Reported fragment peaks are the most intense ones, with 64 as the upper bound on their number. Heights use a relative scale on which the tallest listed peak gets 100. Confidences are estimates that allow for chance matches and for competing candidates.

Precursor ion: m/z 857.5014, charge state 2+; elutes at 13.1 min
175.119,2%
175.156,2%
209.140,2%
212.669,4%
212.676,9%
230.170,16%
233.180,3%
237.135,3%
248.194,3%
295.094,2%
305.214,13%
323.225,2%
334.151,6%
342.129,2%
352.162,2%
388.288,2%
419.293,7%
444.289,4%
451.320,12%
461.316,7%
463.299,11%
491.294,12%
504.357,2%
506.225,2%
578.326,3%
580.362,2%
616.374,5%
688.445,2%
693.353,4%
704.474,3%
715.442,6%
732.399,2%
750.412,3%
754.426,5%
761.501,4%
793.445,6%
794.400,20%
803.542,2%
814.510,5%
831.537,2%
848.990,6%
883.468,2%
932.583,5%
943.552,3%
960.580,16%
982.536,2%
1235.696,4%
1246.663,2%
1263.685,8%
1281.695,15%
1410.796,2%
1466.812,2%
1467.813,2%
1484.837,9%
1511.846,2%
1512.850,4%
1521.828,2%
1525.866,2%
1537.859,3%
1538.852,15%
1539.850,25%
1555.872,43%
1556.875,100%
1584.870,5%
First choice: [+304.2071]-RATVVESSEK[+304.2071]
Estimated confidence: 0.99
Mods: a TMTpro tag on the N-terminus and a TMTpro tag on K10
Calculated monoisotopic mass: 1712.9918 Da
Intensity explained: 22%
Precursor neutral mass: 1712.988 Da
Ions assigned: 305.214 [cleaved tag] | 451.320 [y_1] | 461.316 [b_1] | 504.357 [a_2] | 580.362 [y_2] | 616.374 [b_3-NH3] | 715.442 [b_4-NH3] | 754.426 [y_4] | 803.542 [a_5] | 814.510 [b_5-NH3] | 831.537 [b_5] | 848.990 [precursor-NH3(2+)] | 883.468 [y_5] | 932.583 [a_6] | 943.552 [b_6-NH3] | 960.580 [b_6] | 982.536 [y_6] | 1235.696 [a_9] | 1246.663 [b_9-NH3] | 1263.685 [b_9]

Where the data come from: The sample was taken from Rattus norvegicus. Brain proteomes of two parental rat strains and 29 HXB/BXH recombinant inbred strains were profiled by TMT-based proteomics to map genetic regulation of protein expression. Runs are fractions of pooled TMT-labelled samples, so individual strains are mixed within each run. Proteolysis: trypsin. Fragment spectra were generated by HCD and measured on Orbitrap Fusion.